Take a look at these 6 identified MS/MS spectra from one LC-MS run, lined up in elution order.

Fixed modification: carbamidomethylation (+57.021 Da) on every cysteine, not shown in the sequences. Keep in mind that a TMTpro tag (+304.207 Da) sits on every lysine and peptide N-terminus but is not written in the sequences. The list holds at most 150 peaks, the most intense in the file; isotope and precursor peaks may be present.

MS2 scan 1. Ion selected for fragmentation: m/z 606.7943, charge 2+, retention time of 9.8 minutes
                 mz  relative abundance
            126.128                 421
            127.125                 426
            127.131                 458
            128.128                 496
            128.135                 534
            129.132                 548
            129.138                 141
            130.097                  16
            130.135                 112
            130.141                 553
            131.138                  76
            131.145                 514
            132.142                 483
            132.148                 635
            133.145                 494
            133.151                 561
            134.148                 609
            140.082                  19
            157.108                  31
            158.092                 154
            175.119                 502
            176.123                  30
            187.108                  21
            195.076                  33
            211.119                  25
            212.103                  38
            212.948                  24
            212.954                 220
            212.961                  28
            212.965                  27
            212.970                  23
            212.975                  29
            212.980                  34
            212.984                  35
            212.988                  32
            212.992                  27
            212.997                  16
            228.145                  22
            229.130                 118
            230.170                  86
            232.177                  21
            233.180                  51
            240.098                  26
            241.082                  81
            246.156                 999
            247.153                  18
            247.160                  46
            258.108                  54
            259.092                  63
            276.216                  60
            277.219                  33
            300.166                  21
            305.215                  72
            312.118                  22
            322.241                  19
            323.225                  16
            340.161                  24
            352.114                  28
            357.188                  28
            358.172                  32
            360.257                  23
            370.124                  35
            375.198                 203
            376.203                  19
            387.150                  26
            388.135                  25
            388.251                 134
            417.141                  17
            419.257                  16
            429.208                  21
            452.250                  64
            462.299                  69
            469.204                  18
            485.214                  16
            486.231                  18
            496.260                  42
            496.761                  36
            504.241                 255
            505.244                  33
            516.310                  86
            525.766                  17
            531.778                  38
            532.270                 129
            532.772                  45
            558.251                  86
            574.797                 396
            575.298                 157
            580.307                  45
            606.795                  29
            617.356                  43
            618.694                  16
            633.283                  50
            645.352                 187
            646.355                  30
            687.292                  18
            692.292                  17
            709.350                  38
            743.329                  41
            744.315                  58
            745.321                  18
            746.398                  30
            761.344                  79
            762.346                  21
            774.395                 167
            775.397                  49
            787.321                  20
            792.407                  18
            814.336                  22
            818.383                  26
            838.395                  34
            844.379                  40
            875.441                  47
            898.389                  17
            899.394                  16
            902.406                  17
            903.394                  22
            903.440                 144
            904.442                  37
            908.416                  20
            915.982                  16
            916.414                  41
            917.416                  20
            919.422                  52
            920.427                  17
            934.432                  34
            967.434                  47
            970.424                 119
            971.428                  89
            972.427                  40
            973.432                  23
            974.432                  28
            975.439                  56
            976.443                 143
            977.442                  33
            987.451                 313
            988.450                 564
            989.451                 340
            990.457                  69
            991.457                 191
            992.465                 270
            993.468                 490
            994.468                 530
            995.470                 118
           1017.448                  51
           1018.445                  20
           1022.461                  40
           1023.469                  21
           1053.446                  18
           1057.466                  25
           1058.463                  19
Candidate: M[Oxidation]QEEEAR
Conf.: very strong, 99%
Close rivals: none close
Molecular formula: C42[13C]7H82N12[15N]2O19S | Backbone bonds with an ion: 6 of 6 | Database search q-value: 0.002 | Neutral mass: 1211.574 Da
Assignments: 126.13: tag reporter, 127.13: tag reporter, 127.13: tag reporter, 128.13: tag reporter, 128.14: tag reporter, 129.13: tag reporter, 129.14: tag reporter, 130.14: tag reporter, 130.14: tag reporter, 131.14: tag reporter, 131.15: tag reporter, 132.14: tag reporter, 132.15: tag reporter, 133.15: tag reporter, 133.15: tag reporter, 134.15: tag reporter, 157.11: y1-H2O, 158.09: y1-NH3, 175.12: y1, 176.12: y1 M+1, 228.15: y2-H2O, 229.13: y2-NH3, 246.16: y2, 247.16: y2 M+1, 305.22: whole tag, 357.19: y3-H2O, 358.17: y3-NH3, 370.12: int EEE-H2O, 375.20: y3, 376.20: y3 M+1, 387.15: int QEE, 388.14: int EEE, 452.25: b1, 486.23: y4-H2O, 504.24: y4, 505.24: y4 M+1, 516.31: b2-CH4SO, 574.80: prec-CH4SO(2+), 575.30: prec-CH4SO(2+) M+1, 580.31: b2, 606.80: prec(2+), 633.28: y5, 645.35: b3-CH4SO, 646.36: b3-CH4SO M+1, 709.35: b3, 743.33: y6-H2O, 744.32: y6-NH3, 745.32: y6-NH3 M+1, 761.34: y6, 762.35: y6 M+1, 774.40: b4-CH4SO, 775.40: b4-CH4SO M+1, 838.40: b4, 903.44: b5-CH4SO, 904.44: b5-CH4SO M+1, 967.43: b5

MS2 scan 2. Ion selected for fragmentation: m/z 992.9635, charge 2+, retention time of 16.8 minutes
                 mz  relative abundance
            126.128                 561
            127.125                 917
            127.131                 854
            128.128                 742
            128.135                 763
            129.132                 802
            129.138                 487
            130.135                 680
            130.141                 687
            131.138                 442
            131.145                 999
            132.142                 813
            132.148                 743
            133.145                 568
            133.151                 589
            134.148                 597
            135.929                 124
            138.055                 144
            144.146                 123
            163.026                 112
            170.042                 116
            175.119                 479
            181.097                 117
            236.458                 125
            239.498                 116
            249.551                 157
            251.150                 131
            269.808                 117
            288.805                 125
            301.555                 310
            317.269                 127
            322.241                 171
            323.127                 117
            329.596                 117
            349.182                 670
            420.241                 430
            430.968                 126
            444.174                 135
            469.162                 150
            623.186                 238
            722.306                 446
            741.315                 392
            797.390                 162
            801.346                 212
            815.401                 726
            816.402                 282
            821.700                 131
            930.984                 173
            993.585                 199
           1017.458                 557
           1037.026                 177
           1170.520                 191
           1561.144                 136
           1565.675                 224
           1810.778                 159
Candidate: DSFAQDSDIHTDSSR
Conf.: strong, 90%
Close rivals: none close
Molecular formula: C75[13C]7H126N22[15N]2O33 | Backbone bonds with an ion: 5 of 14 | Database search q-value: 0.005 | Neutral mass: 1983.912 Da
Assignments: 126.13: tag reporter, 127.13: tag reporter, 127.13: tag reporter, 128.13: tag reporter, 128.14: tag reporter, 129.13: tag reporter, 129.14: tag reporter, 130.14: tag reporter, 130.14: tag reporter, 131.14: tag reporter, 131.15: tag reporter, 132.14: tag reporter, 132.15: tag reporter, 133.15: tag reporter, 133.15: tag reporter, 134.15: tag reporter, 175.12: y1, 251.15: int IH, 349.18: y3, 420.24: b1, 797.39: y7-H2O, 815.40: y7, 816.40: y7 M+1, 1017.46: y9, 1170.52: b8, 1565.68: y14, 1810.78: b14

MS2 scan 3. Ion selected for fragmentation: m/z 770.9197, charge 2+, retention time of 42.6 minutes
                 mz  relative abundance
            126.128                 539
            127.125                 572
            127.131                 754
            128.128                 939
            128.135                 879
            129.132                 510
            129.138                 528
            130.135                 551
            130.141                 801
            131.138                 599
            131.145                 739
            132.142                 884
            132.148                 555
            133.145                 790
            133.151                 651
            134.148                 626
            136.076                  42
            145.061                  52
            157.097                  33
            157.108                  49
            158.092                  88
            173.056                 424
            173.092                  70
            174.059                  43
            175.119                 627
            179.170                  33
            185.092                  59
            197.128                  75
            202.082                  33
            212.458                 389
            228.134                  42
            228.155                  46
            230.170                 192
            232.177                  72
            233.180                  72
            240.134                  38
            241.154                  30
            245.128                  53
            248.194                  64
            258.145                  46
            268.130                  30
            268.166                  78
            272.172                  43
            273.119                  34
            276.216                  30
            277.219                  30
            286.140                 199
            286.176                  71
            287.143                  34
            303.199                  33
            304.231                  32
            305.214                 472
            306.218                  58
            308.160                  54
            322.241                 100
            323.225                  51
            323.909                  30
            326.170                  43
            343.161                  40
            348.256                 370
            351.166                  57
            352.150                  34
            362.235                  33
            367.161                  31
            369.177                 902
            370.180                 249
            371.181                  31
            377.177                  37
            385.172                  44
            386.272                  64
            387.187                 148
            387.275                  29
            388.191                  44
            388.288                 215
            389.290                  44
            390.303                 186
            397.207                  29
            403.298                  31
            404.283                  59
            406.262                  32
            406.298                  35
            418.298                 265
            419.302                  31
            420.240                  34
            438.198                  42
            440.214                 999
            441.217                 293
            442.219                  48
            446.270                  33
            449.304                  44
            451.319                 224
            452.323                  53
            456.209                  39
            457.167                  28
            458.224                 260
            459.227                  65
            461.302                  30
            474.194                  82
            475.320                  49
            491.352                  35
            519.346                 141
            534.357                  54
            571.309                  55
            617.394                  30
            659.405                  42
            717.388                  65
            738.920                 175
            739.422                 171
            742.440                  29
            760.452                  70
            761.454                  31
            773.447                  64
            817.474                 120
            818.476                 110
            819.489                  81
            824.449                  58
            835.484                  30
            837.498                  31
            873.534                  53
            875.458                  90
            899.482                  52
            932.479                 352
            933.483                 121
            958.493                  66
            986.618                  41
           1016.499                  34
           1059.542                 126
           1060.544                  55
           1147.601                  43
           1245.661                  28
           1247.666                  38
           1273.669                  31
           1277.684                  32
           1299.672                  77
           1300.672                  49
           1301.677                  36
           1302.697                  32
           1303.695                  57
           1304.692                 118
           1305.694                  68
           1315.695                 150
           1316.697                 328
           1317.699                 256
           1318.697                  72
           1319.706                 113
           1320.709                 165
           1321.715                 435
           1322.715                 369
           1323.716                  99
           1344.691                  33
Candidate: LTM[Oxidation]GTLLNSDR
Conf.: strong, 90%
Close rivals: none close
Molecular formula: C58[13C]7H114N16[15N]2O22S | Backbone bonds with an ion: 6 of 10 | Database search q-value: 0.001 | Neutral mass: 1539.825 Da
Assignments: 126.13: tag reporter, 127.13: tag reporter, 127.13: tag reporter, 128.13: tag reporter, 128.14: tag reporter, 129.13: tag reporter, 129.14: tag reporter, 130.14: tag reporter, 130.14: tag reporter, 131.14: tag reporter, 131.15: tag reporter, 132.14: tag reporter, 132.15: tag reporter, 133.15: tag reporter, 133.15: tag reporter, 134.15: tag reporter, 157.11: y1-H2O, 158.09: y1-NH3, 175.12: y1, 273.12: y2-NH3, 305.21: whole tag, 306.22: whole tag M+1, 377.18: y3, 390.30: a1, 418.30: b1, 419.30: b1 M+1, 474.19: y4-NH3, 491.35: a2, 519.35: b2, 659.41: b4-CH4SO, 717.39: y6, 738.92: prec-CH4SO(2+), 739.42: prec-CH4SO(2+) M+1, 760.45: b5-CH4SO, 761.45: b5-CH4SO M+1, 824.45: b5, 873.53: b6-CH4SO, 875.46: y8, 958.49: y9-CH4SO, 986.62: b7-CH4SO, 1059.54: y10-CH4SO, 1060.54: y10-CH4SO M+1

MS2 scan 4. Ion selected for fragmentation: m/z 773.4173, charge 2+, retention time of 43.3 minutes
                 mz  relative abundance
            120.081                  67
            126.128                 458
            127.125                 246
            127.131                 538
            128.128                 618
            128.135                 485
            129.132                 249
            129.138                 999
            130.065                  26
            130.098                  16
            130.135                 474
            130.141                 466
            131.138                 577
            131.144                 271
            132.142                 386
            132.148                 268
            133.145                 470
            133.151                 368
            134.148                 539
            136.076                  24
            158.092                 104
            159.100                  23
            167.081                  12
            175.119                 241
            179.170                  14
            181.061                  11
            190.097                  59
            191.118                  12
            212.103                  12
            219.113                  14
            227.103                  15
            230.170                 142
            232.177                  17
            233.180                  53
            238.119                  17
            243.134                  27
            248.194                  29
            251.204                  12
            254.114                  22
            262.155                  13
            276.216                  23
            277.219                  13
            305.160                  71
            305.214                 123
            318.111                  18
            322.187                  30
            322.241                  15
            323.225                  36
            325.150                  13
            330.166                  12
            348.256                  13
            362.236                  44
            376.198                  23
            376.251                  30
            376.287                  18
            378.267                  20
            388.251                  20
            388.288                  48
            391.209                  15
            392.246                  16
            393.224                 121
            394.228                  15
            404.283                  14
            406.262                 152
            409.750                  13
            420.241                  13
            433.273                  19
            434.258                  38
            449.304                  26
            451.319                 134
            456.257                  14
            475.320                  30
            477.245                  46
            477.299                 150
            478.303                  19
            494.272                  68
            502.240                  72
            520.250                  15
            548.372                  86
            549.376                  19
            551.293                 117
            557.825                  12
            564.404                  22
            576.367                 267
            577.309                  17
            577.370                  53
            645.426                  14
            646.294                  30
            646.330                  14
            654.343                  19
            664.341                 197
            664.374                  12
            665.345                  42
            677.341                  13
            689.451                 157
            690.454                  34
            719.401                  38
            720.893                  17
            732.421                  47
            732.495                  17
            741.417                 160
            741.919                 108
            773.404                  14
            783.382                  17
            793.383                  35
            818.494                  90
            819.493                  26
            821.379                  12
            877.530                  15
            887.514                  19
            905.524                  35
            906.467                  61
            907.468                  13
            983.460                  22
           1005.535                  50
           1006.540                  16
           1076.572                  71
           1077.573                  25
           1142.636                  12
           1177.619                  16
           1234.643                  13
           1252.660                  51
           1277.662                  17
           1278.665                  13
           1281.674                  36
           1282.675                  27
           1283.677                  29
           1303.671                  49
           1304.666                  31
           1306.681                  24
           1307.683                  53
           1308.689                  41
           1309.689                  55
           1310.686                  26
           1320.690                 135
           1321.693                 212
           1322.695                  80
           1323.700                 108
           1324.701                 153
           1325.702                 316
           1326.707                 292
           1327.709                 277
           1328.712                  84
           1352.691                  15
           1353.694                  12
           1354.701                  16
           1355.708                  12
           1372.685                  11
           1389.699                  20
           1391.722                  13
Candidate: TAVLESM[Oxidation]TAFR
Conf.: very strong, 99%
Close rivals: none close
Molecular formula: C61[13C]7H113N15[15N]2O21S | Backbone bonds with an ion: 10 of 10 | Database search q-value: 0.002 | Neutral mass: 1544.820 Da
Assignments: 120.08: imm F, 126.13: tag reporter, 127.13: tag reporter, 127.13: tag reporter, 128.13: tag reporter, 128.14: tag reporter, 129.13: tag reporter, 129.14: tag reporter, 130.14: tag reporter, 130.14: tag reporter, 131.14: tag reporter, 131.14: tag reporter, 132.14: tag reporter, 132.15: tag reporter, 133.15: tag reporter, 133.15: tag reporter, 134.15: tag reporter, 158.09: y1-NH3, 175.12: y1, 305.16: y2-NH3, 305.21: whole tag, 322.19: y2, 330.17: int LES, 376.20: y3-NH3, 378.27: a1, 393.22: y3, 394.23: y3 M+1, 406.26: b1, 449.30: a2, 477.25: y4-NH3, 477.30: b2, 478.30: b2 M+1, 494.27: y4, 548.37: a3, 549.38: a3 M+1, 576.37: b3, 577.31: y5-CH4SO, 577.37: b3 M+1, 664.34: y6-CH4SO, 665.35: y6-CH4SO M+1, 689.45: b4, 690.45: b4 M+1, 741.42: prec-CH4SO(2+), 741.92: prec-CH4SO(2+) M+1, 793.38: y7-CH4SO, 818.49: b5, 819.49: b5 M+1, 877.53: a6, 887.51: b6-H2O, 905.52: b6, 906.47: y8-CH4SO, 907.47: y8-CH4SO M+1, 1005.54: y9-CH4SO, 1006.54: y9-CH4SO M+1, 1076.57: y10-CH4SO, 1077.57: y10-CH4SO M+1

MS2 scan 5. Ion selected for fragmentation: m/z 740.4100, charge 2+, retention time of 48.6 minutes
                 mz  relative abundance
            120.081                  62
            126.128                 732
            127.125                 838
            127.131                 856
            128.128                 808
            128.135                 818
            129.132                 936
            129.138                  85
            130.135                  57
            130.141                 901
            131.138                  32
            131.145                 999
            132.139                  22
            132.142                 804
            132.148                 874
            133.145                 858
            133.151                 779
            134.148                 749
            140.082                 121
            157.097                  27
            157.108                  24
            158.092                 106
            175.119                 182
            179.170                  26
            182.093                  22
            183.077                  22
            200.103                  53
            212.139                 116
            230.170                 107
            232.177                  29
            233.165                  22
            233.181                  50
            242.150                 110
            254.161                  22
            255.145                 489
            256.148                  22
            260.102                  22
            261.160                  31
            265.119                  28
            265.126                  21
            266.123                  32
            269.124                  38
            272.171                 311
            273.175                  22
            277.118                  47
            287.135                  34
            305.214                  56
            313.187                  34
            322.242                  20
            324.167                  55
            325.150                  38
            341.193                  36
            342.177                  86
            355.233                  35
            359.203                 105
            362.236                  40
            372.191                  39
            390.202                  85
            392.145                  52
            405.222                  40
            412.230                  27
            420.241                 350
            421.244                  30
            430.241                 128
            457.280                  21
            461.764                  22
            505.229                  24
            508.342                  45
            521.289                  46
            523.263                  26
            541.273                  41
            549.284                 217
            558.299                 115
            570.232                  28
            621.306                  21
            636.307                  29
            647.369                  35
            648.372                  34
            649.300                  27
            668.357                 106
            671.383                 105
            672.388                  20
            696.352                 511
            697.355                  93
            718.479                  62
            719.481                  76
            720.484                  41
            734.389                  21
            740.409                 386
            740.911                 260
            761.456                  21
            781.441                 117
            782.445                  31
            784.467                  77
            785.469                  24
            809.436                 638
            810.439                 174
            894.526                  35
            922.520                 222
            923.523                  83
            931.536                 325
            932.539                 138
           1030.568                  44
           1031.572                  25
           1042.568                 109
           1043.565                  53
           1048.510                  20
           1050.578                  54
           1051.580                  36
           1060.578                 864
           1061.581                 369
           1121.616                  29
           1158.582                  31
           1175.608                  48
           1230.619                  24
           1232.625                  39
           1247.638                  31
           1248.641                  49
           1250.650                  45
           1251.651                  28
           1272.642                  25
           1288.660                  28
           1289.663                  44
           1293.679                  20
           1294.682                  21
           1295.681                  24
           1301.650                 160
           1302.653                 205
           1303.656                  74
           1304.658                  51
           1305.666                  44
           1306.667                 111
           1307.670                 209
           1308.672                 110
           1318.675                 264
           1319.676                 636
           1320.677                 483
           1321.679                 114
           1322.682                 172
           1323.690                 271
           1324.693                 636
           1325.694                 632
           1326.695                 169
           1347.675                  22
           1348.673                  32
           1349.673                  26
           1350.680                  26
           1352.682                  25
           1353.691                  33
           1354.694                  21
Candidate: DEFLIQASPR
Conf.: very strong, 99%
Close rivals: none close
Molecular formula: C60[13C]7H107N15[15N]2O20 | Backbone bonds with an ion: 9 of 9 | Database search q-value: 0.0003 | Neutral mass: 1478.805 Da
Assignments: 120.08: imm F, 126.13: tag reporter, 127.13: tag reporter, 127.13: tag reporter, 128.13: tag reporter, 128.14: tag reporter, 129.13: tag reporter, 129.14: tag reporter, 130.14: tag reporter, 130.14: tag reporter, 131.14: tag reporter, 131.15: tag reporter, 132.14: tag reporter, 132.14: tag reporter, 132.15: tag reporter, 133.15: tag reporter, 133.15: tag reporter, 134.15: tag reporter, 157.11: y1-H2O, 158.09: y1-NH3, 175.12: y1, 200.10: int QA, 233.17: int FL-CO, 242.15: int IQ, 254.16: y2-H2O, 255.15: y2-NH3, 256.15: y2-NH3 M+1, 261.16: int FL, 269.12: int QAS-H2O, 272.17: y2, 273.18: y2 M+1, 277.12: int EF, 287.14: int QAS, 305.21: whole tag, 313.19: int IQA, 341.19: y3-H2O, 342.18: y3-NH3, 355.23: int LIQ, 359.20: y3, 372.19: int EFL-H2O, 390.20: int EFL, 412.23: y4-H2O, 420.24: b1, 421.24: b1 M+1, 430.24: y4, 521.29: a2, 541.27: y5-NH3, 549.28: b2, 558.30: y5, 668.36: a3, 671.38: y6, 672.39: y6 M+1, 696.35: b3, 697.36: b3 M+1, 740.41: prec(2+), 740.91: prec(2+) M+1, 781.44: a4, 782.45: a4 M+1, 784.47: y7, 785.47: y7 M+1, 809.44: b4, 810.44: b4 M+1, 894.53: a5, 922.52: b5, 923.52: b5 M+1, 931.54: y8, 932.54: y8 M+1, 1042.57: y9-H2O, 1043.57: y9-H2O M+1, 1050.58: b6, 1051.58: b6 M+1, 1060.58: y9, 1061.58: y9 M+1, 1121.62: b7

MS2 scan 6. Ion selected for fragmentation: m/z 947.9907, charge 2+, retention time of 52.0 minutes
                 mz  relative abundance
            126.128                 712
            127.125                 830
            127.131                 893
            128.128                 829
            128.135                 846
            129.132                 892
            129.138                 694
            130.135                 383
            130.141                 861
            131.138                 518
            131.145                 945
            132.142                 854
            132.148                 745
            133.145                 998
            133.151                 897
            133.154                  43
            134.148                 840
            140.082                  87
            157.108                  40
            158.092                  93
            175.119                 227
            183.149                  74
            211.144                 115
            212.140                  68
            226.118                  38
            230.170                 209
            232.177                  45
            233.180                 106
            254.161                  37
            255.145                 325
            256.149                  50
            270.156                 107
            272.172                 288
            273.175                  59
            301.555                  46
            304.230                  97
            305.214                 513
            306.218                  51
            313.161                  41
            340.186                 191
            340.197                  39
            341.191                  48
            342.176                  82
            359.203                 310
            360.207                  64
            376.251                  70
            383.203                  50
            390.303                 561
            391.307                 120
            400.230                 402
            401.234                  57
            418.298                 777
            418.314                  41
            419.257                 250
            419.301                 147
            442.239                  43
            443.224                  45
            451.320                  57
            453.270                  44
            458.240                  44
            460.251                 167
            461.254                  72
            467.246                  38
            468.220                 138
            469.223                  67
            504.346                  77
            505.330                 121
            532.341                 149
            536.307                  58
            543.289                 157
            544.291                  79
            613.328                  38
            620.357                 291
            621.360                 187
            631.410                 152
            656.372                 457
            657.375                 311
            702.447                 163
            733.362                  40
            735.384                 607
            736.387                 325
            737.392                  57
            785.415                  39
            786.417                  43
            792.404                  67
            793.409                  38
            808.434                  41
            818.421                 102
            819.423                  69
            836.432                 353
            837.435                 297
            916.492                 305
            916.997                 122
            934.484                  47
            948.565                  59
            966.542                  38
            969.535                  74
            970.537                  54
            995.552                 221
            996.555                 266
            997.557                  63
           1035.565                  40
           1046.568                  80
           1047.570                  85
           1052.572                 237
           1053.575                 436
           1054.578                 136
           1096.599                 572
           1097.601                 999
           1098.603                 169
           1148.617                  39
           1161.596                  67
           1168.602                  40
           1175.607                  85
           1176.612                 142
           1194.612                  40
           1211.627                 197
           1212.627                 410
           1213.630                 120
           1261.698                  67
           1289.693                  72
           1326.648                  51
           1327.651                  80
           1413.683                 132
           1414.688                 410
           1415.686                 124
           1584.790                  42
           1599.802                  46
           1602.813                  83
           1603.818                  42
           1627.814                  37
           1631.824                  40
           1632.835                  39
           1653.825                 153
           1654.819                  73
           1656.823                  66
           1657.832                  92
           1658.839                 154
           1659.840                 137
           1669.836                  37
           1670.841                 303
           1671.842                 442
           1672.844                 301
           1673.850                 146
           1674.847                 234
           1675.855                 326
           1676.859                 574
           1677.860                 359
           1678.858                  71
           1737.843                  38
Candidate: ISDDTPLEIM[Oxidation]TSPR
Conf.: very strong, 99%
Close rivals: none close
Molecular formula: C74[13C]7H136N18[15N]2O29S | Backbone bonds with an ion: 11 of 13 | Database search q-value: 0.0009 | Neutral mass: 1893.967 Da
Assignments: 126.13: tag reporter, 127.13: tag reporter, 127.13: tag reporter, 128.13: tag reporter, 128.14: tag reporter, 129.13: tag reporter, 129.14: tag reporter, 130.14: tag reporter, 130.14: tag reporter, 131.14: tag reporter, 131.15: tag reporter, 132.14: tag reporter, 132.15: tag reporter, 133.15: tag reporter, 133.15: tag reporter, 133.15: tag reporter, 134.15: tag reporter, 157.11: y1-H2O, 158.09: y1-NH3, 175.12: y1, 254.16: y2-H2O, 255.15: y2-NH3, 256.15: y2-NH3 M+1, 272.17: y2, 273.18: y2 M+1, 305.21: whole tag, 306.22: whole tag M+1, 340.19: int PLE, 341.19: y3-H2O, 342.18: y3-NH3, 359.20: y3, 360.21: y3 M+1, 390.30: a1, 391.31: a1 M+1, 418.30: b1, 419.30: b1 M+1, 442.24: y4-H2O, 443.22: y4-NH3, 453.27: int PLEI, 460.25: y4, 461.25: y4 M+1, 505.33: b2, 543.29: y5-CH4SO, 544.29: y5-CH4SO M+1, 620.36: b3, 621.36: b3 M+1, 656.37: y6-CH4SO, 657.38: y6-CH4SO M+1, 735.38: b4, 736.39: b4 M+1, 737.39: b4 M+2, 785.42: y7-CH4SO, 808.43: a5, 818.42: b5-H2O, 819.42: b5-H2O M+1, 836.43: b5, 837.44: b5 M+1, 995.55: y9-CH4SO, 996.56: y9-CH4SO M+1, 997.56: y9-CH4SO M+2, 1046.57: b7, 1047.57: b7 M+1, 1096.60: y10-CH4SO, 1175.61: b8, 1211.63: y11-CH4SO, 1326.65: y12-CH4SO, 1327.65: y12-CH4SO M+1, 1413.68: y13-CH4SO

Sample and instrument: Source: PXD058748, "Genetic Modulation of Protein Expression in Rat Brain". Sample organism: Rattus norvegicus. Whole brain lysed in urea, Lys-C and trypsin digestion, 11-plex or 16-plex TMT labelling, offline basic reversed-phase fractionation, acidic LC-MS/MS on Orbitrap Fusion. Experimental condition: material: whole brain. Enzyme used for proteolysis: trypsin. The spectra come from Orbitrap Fusion, and fragmentation was by HCD.